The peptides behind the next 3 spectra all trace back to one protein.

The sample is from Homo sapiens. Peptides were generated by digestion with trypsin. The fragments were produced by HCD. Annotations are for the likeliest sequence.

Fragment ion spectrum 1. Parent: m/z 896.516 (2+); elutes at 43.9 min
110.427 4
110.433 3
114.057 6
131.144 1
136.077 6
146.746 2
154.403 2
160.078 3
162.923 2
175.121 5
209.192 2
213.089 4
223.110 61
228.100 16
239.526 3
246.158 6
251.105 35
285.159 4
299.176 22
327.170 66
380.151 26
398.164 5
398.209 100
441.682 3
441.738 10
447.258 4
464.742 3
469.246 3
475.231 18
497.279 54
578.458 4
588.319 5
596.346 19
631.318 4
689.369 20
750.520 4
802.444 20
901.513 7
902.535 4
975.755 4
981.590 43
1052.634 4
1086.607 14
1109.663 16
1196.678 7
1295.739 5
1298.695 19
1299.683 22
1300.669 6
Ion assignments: 114.057 -> b1, 175.121 -> y1, 228.100 -> b2, 246.158 -> y2, 285.159 -> int(NVA), 299.176 -> a3, 327.170 -> b3, 398.209 -> b4, 497.279 -> b5, 596.346 -> b6, 981.590 -> y9, 1052.634 -> y10, 1109.663 -> y11, 1196.678 -> y12, 1295.739 -> y13
Proposed peptide: [+42.0106]-ANVAVVSGAPLQGQLVAR
Est. probability: 99%

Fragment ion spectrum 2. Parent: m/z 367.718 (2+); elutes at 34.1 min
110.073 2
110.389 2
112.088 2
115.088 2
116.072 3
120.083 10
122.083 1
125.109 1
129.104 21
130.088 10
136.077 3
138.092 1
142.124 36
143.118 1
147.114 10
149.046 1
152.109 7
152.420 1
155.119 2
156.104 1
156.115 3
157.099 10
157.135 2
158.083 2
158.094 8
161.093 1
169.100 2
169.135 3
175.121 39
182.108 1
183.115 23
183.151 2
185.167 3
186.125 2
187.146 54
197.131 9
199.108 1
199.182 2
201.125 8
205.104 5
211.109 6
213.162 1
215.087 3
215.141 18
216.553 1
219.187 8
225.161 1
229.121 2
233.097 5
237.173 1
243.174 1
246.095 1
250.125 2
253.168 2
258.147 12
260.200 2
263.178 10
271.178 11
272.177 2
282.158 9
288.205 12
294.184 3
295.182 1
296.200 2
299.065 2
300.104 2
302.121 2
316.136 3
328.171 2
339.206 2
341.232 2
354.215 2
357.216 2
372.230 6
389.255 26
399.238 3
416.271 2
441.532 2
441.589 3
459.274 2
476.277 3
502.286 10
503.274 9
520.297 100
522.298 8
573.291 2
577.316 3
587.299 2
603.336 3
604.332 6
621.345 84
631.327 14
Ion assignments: 112.088 -> Imm-R-NH3, 158.094 -> y1-NH3, 175.121 -> y1, 187.146 -> a2, 197.131 -> b2-H2O, 205.104 -> int(TM-CO), 215.087 -> int(TM-H2O), 215.141 -> b2, 233.097 -> int(TM), 271.178 -> y2-NH3, 288.205 -> y2, 328.171 -> b3-H2O, 372.230 -> y3-NH3, 389.255 -> y3, 502.286 -> y4-H2O, 503.274 -> y4-NH3, 520.297 -> y4, 603.336 -> y5-H2O, 621.345 -> y5
Proposed peptide: ITMTIR
Est. probability: 99%

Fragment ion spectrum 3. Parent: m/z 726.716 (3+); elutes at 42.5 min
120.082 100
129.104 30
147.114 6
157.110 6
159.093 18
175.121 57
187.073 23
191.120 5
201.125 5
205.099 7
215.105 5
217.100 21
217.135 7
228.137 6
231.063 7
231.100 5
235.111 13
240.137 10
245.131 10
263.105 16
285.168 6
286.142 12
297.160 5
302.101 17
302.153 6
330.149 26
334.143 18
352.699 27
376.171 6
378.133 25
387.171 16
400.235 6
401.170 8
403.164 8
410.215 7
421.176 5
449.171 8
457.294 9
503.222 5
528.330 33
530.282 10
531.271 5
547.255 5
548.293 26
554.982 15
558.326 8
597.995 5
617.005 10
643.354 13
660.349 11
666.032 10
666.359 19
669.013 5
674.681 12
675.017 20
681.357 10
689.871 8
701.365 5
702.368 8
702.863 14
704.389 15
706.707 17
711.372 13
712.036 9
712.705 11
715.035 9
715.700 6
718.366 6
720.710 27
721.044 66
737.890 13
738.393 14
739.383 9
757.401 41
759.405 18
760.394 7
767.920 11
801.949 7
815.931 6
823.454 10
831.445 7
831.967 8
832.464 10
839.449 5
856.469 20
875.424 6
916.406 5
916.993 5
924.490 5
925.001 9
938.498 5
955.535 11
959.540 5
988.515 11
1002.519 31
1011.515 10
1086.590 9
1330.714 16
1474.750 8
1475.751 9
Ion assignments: 120.082 -> Imm-F, 157.110 -> y1-H2O, 175.121 -> y1, 187.073 -> int(GE), 205.099 -> int(FG), 217.135 -> int(PF-CO), 245.131 -> int(PF), 302.153 -> a3, 330.149 -> b3, 334.143 -> int(FGE), 352.699 -> y5²⁺, 387.171 -> b4, 410.215 -> y6²⁺, 530.282 -> y4-H2O, 548.293 -> y4, 617.005 -> y15³⁺, 702.368 -> y11-H2O²⁺, 702.863 -> y11-NH3²⁺, 704.389 -> y5, 711.372 -> y11²⁺, 720.710 -> precursor-H2O³⁺, 721.044 -> precursor-NH3³⁺, 739.383 -> b7-H2O, 757.401 -> b7, 759.405 -> y12-NH3²⁺, 767.920 -> y12²⁺, 815.931 -> b14²⁺, 823.454 -> y13-NH3²⁺, 831.967 -> y13²⁺, 832.464 -> y13²⁺ M+1, 925.001 -> y15²⁺, 1002.519 -> b17²⁺, 1474.750 -> b13, 1475.751 -> b13 M+1
Proposed peptide: [-17.0265]-QAFGEKITMTIRDRPFER
Est. probability: 99%

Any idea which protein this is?
Syntenin-1 (SDCBP, O00560).

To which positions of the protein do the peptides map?
ANVAVVSGAPLQGQLVAR (68-85), QAFGEKITMTIRDRPFER (180-197), ITMTIR (186-191).

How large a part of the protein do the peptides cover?
36 of 298 residues, which is 12%.